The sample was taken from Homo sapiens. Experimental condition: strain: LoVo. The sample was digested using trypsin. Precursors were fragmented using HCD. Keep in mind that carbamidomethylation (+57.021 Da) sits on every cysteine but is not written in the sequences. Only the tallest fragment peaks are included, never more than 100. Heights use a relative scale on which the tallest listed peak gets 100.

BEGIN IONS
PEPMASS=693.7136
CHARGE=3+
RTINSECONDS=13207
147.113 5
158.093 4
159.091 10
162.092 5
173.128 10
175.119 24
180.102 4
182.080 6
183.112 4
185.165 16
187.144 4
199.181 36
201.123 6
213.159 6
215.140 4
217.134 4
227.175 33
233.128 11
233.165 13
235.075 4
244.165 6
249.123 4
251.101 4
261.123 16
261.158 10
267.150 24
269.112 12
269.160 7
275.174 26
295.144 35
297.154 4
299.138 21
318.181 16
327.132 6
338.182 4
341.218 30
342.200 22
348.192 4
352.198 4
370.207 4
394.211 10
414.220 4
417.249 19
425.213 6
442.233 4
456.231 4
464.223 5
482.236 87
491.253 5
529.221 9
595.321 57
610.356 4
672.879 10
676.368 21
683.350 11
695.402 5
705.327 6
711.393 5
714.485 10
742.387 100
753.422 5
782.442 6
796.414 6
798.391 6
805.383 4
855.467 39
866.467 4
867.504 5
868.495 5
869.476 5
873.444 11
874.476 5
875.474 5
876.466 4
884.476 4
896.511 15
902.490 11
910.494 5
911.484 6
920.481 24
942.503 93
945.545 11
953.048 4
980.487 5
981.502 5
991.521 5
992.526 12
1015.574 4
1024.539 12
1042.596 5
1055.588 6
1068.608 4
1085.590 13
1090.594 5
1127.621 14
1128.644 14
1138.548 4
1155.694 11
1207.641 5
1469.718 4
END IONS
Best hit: ILDPK[Carbamyl]TAQNLSIFLGSYR (uncertain); [Carbamyl]-ILDPKTAQNLSIFLGSYR (uncertain)
The doubt is over which residue is modified.
Protein: Protein diaphanous homolog 2 (DIAPH2, O60879)
Observed mass: 2078.119 Da
Explained peaks under the best match: 158.093 (y1-NH3) | 173.128 (internal-LS-CO) | 175.119 (y1) | 183.112 (internal-LS-H2O) | 199.181 (a2) | 201.123 (internal-LS) | 227.175 (b2) | 233.165 (internal-IF-CO) | 251.101 (internal-SY) | 261.158 (internal-IF) | 269.160 (internal-PK[Carbamyl]) | 318.181 (internal-FLG) | 338.182 (y2) | 342.200 (b3) | 348.192 (internal-SIF) | 352.198 (internal-PK[Carbamyl]T-H2O) | 370.207 (internal-PK[Carbamyl]T) | 425.213 (y3) | 464.223 (y4-H2O) | 482.236 (y4) | 595.321 (y5) | 610.356 (b5) | 683.350 (internal-PK[Carbamyl]TAQN) | 711.393 (b6) | 742.387 (y6) | 782.442 (b7) | 855.467 (y7) | 869.476 (y15^2) | 910.494 (b8) | 942.503 (y8) | 1024.539 (b9) | 1055.588 (y9) | 1207.641 (b11-NH3)